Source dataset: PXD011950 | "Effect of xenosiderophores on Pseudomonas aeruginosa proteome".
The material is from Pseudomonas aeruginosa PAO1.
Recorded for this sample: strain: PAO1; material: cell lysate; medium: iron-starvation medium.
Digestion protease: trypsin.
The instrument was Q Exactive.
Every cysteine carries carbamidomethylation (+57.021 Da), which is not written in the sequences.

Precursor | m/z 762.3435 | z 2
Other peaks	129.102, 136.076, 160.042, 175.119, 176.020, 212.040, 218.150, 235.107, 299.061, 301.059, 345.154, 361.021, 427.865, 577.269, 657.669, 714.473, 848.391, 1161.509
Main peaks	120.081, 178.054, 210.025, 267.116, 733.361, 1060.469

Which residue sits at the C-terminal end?
Arginine, written R.

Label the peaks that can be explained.
1060.469 (y9), 733.361 (y6), 120.081 (imm F), 1161.509 (y10), 175.119 (y1), 848.391 (y7), 577.269 (y4), 235.107 (b2), 345.154 (b3-H2O)

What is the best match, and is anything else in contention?
- FSQTPDDGVCELR, near certain, 99%